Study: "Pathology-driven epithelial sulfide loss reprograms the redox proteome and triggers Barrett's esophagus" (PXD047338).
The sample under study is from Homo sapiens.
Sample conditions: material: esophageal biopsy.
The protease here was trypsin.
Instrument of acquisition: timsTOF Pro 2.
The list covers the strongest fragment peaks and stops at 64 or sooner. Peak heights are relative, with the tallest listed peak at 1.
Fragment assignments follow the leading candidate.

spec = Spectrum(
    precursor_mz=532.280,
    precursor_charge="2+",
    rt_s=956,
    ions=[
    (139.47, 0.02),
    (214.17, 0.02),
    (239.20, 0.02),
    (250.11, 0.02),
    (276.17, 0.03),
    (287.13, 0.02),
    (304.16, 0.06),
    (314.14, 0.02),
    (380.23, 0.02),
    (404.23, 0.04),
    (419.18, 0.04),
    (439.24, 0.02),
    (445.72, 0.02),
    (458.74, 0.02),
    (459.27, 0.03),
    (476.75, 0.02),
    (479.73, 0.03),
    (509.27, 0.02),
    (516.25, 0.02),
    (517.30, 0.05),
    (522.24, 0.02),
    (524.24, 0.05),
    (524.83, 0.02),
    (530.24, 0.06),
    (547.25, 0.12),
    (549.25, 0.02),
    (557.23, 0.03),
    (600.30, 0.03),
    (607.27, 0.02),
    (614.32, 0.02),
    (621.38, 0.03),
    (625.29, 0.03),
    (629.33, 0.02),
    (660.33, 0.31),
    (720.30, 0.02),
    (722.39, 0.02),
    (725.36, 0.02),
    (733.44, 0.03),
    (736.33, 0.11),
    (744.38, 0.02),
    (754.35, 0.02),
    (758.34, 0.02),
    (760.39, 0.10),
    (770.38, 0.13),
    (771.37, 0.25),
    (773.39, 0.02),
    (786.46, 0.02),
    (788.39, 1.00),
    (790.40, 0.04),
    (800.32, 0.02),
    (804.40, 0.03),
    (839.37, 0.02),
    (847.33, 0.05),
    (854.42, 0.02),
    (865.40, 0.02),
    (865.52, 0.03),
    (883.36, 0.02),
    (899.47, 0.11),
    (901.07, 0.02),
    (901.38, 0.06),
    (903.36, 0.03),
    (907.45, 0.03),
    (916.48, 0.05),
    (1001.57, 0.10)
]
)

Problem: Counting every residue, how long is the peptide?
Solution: A total of 8 residues.

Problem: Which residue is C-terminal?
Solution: Arginine, i.e. R.

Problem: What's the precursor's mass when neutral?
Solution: 1062.545 Da, which is the difference m/z − 1.00728 multiplied by 2.

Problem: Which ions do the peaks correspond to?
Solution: {"304.16": "y2", "419.18": "y3", "547.25": "y4", "660.33": "y5", "788.39": "y6", "916.48": "y7", "458.74": "y7++", "276.17": "b2", "404.23": "b3", "517.30": "b4", "760.39": "b6", "287.13": "y2-NH3", "770.38": "y6-H2O", "771.37": "y6-NH3", "899.47": "y7-NH3"}

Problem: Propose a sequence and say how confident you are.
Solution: FKQLQDER - 0.99

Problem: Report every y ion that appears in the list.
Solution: y2, y3, y4, y5, y6 and y7.

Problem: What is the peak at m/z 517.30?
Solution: The peak at m/z 517.30 is b4: the first 4 residues (FKQL), charge 1+.

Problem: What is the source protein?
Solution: Isoform 2 of Spectrin beta chain, non-erythrocytic 1 (SPTBN1, Q01082-3), residues 32 to 39.

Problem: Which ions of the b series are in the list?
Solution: b2, b3, b4 and b6.